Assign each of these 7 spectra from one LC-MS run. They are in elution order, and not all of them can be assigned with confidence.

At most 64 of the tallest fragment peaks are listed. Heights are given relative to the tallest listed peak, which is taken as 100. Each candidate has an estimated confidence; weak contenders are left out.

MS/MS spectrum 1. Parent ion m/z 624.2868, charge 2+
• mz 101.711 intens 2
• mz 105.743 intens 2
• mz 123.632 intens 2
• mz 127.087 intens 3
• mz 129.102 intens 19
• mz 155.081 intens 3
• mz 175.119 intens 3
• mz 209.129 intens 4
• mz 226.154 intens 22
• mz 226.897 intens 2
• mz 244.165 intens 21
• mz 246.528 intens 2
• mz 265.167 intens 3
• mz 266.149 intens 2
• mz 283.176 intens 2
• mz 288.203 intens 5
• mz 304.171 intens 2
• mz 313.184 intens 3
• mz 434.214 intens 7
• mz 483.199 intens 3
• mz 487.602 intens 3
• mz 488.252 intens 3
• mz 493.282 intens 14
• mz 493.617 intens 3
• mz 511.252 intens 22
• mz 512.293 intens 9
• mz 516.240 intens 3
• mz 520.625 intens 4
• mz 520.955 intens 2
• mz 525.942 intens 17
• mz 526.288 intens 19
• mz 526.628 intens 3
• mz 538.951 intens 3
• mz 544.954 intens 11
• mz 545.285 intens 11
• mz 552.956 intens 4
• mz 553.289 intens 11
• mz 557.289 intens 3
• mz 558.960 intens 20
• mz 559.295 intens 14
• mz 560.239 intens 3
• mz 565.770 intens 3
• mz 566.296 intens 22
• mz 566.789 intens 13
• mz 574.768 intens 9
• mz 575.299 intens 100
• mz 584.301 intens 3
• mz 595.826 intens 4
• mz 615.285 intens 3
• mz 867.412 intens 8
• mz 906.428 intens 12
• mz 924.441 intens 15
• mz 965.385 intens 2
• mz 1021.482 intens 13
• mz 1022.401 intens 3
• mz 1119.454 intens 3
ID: KPGPSGPSES(+79.97)PK (confidence 80%); alternatively KPGPSGPS(+79.97)ESPK (confidence 5%)
The doubt is over which residue is modified.
Labelled peaks under the best match: 244.165 (y2), 965.385 (y9), 483.199 (y9^2), 1022.401 (y10), 1119.454 (y11), 560.239 (y11^2), 226.154 (b2), 283.176 (b3), 129.102 (y1-H2O), 313.184 (y3-H3PO4), 867.412 (y9-H3PO4), 434.214 (y9-H3PO4^2), 924.441 (y10-H3PO4), 1021.482 (y11-H3PO4), 511.252 (y11-H3PO4^2), 209.129 (b2-NH3), 265.167 (b3-H2O), 266.149 (b3-NH3), 906.428 (b10-H3PO4), 575.299 (prec-H3PO4^2), 615.285 (prec-H2O^2), 127.087 (internal PG-CO), 155.081 (internal PG)

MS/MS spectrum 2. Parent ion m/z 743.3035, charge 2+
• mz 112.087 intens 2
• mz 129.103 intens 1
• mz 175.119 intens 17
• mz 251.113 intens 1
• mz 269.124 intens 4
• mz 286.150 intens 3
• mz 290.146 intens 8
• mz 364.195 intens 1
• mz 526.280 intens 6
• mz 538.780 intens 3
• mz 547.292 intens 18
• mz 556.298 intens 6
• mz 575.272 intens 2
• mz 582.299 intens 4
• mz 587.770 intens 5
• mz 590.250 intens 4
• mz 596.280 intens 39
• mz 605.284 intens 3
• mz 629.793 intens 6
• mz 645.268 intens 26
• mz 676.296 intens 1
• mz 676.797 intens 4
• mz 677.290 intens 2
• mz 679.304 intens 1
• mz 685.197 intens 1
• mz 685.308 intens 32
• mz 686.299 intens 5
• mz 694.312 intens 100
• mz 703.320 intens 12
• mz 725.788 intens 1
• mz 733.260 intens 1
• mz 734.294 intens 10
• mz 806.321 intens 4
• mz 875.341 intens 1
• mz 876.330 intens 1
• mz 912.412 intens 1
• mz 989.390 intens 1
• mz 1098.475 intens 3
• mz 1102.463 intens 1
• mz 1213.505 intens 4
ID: ERLNS(+79.97)SENGEDR (confidence 95%)
Cleavages seen: 5 of 11
Labelled peaks: 175.119 (y1), 290.146 (y2), 590.250 (y5), 806.321 (y7), 286.150 (b2), 875.341 (y8-H3PO4), 989.390 (y9-H3PO4), 1102.463 (y10-H3PO4), 629.793 (y11-H3PO4^2), 269.124 (b2-NH3), 582.299 (b5-H3PO4), 912.412 (b8-H3PO4), 1098.475 (b10-H3PO4), 1213.505 (b11-H3PO4), 694.312 (prec-H3PO4^2), 734.294 (prec-H2O^2), 112.087 (imm R-NH3)

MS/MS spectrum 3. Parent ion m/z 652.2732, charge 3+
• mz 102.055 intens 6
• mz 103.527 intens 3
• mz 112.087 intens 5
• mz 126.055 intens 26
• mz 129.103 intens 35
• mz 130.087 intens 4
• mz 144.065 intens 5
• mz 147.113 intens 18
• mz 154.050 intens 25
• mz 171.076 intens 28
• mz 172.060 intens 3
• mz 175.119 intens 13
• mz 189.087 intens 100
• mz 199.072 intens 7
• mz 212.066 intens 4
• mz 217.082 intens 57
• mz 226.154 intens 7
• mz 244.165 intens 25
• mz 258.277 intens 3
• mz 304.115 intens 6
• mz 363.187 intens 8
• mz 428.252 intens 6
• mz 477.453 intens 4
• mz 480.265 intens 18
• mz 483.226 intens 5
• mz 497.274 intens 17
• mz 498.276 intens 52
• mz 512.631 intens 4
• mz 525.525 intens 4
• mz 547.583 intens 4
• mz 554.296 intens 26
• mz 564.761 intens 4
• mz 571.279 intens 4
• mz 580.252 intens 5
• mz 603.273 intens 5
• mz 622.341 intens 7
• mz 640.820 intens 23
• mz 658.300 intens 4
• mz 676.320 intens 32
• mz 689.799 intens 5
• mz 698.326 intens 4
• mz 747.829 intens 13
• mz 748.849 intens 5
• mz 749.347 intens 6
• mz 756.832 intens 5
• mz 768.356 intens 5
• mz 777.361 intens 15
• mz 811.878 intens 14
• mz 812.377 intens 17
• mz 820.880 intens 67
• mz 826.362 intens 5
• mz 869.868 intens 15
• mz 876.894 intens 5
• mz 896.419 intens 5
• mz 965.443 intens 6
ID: SESGTDLREHS(+79.97)PSESEK (confidence 98%)
Cleavages seen: 6 of 16
Labelled peaks: 147.113 (y1), 363.187 (y3), 676.320 (y6), 689.799 (y11^2), 826.362 (y14^2), 869.868 (y15^2), 580.252 (y15^3), 217.082 (b2), 304.115 (b3), 129.103 (y1-H2O), 130.087 (y1-NH3), 658.300 (y6-H2O), 640.820 (y11-H3PO4^2), 698.326 (y12-H3PO4^2), 748.849 (y13-H3PO4^2), 777.361 (y14-H3PO4^2), 820.880 (y15-H3PO4^2), 199.072 (b2-H2O), 747.829 (b14-H3PO4^2), 189.087 (a2), 102.055 (imm E), 112.087 (imm R-NH3), 749.347 (y13-H3PO4^2 13C)

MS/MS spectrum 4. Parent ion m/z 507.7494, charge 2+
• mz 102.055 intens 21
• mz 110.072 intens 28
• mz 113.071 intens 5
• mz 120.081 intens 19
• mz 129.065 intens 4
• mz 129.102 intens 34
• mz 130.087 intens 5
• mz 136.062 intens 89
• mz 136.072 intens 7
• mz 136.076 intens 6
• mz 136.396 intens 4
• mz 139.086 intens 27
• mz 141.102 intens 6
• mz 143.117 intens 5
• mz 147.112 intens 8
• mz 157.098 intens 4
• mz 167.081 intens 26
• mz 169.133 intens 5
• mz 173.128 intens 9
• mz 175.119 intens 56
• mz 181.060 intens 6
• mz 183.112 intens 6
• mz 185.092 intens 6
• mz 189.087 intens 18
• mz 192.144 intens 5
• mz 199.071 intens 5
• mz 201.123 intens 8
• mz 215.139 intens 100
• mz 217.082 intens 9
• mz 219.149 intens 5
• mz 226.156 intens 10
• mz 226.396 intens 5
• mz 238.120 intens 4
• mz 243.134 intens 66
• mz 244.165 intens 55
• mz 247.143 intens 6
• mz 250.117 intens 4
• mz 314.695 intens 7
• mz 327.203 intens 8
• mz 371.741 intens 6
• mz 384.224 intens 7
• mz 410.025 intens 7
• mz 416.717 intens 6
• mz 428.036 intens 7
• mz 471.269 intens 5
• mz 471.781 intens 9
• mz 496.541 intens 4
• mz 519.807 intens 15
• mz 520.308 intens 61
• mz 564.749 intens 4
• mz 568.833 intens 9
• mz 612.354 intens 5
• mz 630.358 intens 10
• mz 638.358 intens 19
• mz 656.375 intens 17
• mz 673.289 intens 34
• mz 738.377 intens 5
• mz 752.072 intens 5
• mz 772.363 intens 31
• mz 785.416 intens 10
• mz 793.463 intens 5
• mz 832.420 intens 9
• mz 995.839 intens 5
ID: LEVFTT(+79.97)PK (confidence 90%); alternatively LEVFT(+79.97)TPK (confidence 5%)
The doubt is over which residue is modified.
Cleavages seen: 4 of 7
Labelled peaks under the best match: 147.112 (y1), 244.165 (y2), 673.289 (y5), 772.363 (y6), 243.134 (b2), 129.102 (y1-H2O), 130.087 (y1-NH3), 226.156 (y2-H2O), 327.203 (y3-H3PO4), 215.139 (a2), 102.055 (imm E), 120.081 (imm F)

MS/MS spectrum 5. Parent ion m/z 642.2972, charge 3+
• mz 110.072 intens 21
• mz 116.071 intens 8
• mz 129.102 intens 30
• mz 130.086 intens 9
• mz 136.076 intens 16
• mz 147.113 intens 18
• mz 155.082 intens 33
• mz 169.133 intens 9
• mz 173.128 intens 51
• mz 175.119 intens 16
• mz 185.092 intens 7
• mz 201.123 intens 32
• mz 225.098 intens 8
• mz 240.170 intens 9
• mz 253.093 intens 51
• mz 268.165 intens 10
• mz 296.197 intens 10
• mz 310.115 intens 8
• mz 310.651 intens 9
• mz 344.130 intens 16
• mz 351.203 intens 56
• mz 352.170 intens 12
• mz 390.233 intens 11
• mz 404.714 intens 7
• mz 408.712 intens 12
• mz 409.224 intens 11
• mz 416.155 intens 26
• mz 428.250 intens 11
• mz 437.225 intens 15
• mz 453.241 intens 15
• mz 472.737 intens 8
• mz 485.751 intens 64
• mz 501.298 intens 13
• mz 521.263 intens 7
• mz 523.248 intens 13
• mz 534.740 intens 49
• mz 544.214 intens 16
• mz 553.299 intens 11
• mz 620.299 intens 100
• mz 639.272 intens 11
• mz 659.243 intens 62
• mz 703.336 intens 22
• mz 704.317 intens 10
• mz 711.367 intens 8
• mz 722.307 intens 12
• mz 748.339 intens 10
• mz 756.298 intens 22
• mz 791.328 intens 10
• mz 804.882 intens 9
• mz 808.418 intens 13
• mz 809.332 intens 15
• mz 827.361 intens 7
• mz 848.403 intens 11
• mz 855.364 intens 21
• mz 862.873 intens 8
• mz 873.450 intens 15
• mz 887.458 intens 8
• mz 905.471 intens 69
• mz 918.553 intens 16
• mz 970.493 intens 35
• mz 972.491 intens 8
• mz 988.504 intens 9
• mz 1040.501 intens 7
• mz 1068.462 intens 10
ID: LSLEGDHST(+79.97)PPSAYGSVK (confidence 70%); alternatively LSLEGDHS(+79.97)TPPSAYGSVK (confidence 20%)
The doubt is over which residue is modified.
Labelled peaks under the best match: 147.113 (y1), 390.233 (y4), 553.299 (y5), 711.367 (y7), 808.418 (y8), 404.714 (y8^2), 905.471 (y9), 453.241 (y9^2), 862.873 (y16^2), 201.123 (b2), 129.102 (y1-H2O), 130.086 (y1-NH3), 887.458 (y9-H2O), 988.504 (y10-H3PO4), 534.740 (y10-H2O^2), 296.197 (b3-H2O), 173.128 (a2), 310.115 (internal GDH), 110.072 (imm H), 136.076 (imm Y)

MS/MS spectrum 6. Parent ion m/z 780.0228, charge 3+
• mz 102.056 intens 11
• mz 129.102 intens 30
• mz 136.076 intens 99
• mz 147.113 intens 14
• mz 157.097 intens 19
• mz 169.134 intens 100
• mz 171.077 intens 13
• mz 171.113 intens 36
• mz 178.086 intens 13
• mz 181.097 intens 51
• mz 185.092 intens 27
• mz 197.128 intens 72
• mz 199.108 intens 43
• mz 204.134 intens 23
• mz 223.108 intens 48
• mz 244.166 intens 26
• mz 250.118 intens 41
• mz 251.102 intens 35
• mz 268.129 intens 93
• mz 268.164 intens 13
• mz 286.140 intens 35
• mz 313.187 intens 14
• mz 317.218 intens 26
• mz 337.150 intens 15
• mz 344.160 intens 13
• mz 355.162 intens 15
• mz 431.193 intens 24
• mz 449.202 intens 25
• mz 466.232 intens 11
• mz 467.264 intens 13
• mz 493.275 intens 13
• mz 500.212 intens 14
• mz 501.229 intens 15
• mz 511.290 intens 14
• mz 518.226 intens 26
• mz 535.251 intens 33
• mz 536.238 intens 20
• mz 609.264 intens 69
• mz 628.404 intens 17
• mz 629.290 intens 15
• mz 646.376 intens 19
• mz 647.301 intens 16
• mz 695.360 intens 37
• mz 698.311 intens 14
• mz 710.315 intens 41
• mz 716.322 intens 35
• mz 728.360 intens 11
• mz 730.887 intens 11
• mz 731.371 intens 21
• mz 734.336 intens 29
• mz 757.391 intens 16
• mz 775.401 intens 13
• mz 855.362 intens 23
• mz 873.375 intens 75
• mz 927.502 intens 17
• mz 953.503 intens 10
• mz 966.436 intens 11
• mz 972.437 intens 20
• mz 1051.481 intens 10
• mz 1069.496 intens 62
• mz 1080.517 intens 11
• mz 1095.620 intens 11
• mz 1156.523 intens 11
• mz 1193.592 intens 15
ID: YSPTSPTYSPTSPVYTPTS(+79.97)PK (confidence 98%)
Cleavages seen: 13 of 20
Labelled peaks: 147.113 (y1), 244.166 (y2), 609.264 (y5), 710.315 (y6), 873.375 (y7), 972.437 (y8), 1069.496 (y9), 535.251 (y9^2), 1156.523 (y10), 629.290 (y11^2), 251.102 (b2), 449.202 (b4), 536.238 (b5), 734.336 (b7), 129.102 (y1-H2O), 313.187 (y3-H3PO4), 157.097 (y3-H3PO4^2), 511.290 (y5-H3PO4), 775.401 (y7-H3PO4), 855.362 (y7-H2O), 1051.481 (y9-H2O), 431.193 (b4-H2O), 518.226 (b5-H2O), 716.322 (b7-H2O), 223.108 (a2), 169.134 (internal PV-CO), 171.113 (internal PT-CO), 181.097 (internal PT-H2O), 185.092 (internal SP), 197.128 (internal PV), 199.108 (internal PT), 268.129 (internal SPT-H2O), 286.140 (internal SPT), 647.301 (internal PTSPTY), 136.076 (imm Y)

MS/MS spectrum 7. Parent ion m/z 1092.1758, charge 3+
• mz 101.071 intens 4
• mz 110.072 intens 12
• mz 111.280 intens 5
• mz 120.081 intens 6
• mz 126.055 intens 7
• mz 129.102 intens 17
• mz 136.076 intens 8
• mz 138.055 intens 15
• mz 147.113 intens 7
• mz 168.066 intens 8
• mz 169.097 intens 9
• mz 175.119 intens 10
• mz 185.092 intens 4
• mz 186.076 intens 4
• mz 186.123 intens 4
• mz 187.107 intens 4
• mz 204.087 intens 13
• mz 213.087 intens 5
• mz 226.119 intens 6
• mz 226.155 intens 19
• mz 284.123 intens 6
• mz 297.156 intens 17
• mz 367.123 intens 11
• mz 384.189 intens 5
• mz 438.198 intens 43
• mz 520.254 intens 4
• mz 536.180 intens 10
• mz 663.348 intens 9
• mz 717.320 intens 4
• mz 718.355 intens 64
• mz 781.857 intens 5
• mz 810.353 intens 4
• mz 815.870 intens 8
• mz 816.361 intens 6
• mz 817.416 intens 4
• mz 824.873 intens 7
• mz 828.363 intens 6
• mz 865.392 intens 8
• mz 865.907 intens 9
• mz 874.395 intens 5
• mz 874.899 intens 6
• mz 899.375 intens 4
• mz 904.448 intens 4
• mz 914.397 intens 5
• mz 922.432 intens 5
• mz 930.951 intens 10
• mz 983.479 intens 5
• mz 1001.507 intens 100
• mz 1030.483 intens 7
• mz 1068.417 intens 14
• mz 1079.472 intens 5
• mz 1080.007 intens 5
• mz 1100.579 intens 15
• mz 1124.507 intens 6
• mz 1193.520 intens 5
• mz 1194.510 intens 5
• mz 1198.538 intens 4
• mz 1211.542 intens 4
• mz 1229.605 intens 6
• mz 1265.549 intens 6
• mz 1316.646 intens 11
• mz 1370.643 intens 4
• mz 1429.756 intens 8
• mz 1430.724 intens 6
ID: VS(+79.97)GPDPKPGSNC(+57.02)SPAQSVLSEVPSVPTNGMAK (confidence 70%); alternatively VSGPDPKPGSNC(+57.02)S(+79.97)PAQSVLSEVPSVPTNGMAK (confidence 20%); alternatively VSGPDPKPGS(+79.97)NC(+57.02)SPAQSVLSEVPSVPTNGMAK (confidence 5%)
The doubt is over which residue is modified.
Labelled peaks under the best match: 147.113 (y1), 520.254 (y5), 718.355 (y7), 817.416 (y8), 904.448 (y9), 1001.507 (y10), 1100.579 (y11), 1229.605 (y12), 1316.646 (y13), 1429.756 (y14), 1080.007 (y21^2), 536.180 (b5), 129.102 (y1-H2O), 983.479 (y10-H2O), 169.097 (b2-H3PO4), 226.119 (b3-H3PO4), 438.198 (b5-H3PO4), 663.348 (b7-H3PO4), 1265.549 (b13-H3PO4), 717.320 (b15-H3PO4^2), 824.873 (b17-H3PO4^2), 874.395 (b18-H3PO4^2), 914.397 (b18-H2O^2), 930.951 (b19-H3PO4^2), 1079.472 (b21-NH3^2), 185.092 (internal SP), 187.107 (internal SV), 213.087 (internal PD), 226.155 (internal PK), 297.156 (internal PAQ), 384.189 (internal SPAQ), 101.071 (imm Q), 874.899 (b18-H3PO4^2 13C)

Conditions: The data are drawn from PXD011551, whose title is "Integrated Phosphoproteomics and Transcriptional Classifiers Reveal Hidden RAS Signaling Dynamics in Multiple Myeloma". Source organism: Homo sapiens. Protease: trypsin. The measurements used Q Exactive Plus as the mass spectrometer and HCD for fragmentation.